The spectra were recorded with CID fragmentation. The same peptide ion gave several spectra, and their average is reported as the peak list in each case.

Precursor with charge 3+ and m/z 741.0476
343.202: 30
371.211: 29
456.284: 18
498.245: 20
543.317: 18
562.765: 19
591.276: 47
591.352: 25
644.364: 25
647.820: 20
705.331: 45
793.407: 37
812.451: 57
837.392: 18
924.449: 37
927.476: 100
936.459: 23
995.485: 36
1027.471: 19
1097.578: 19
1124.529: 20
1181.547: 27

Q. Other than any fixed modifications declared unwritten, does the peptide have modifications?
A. No modifications to list.

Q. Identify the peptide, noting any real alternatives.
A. AVHIAVSDMAEGLDAPTSLPAR (confidence 99%)

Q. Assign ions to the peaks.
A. y9 927.48, y8 812.45, b12²⁺ 591.28, b14²⁺ 705.33, b8 793.41, b9 924.45, b10 995.49, y3 343.20, y7²⁺ 371.21, b12 1181.55, b6 591.35, y6 644.36, b10²⁺ 498.25, b13²⁺ 647.82, b11 1124.53, b11²⁺ 562.77, y11 1097.58, y4 456.28, y5 543.32

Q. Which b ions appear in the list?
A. b6, b8, b9, b10, b11, b12, b13 and b14.

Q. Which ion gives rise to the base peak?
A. Assignment for m/z 927.476: y9, i.e. the last 9 residues (DAPTSLPAR), charge 1+.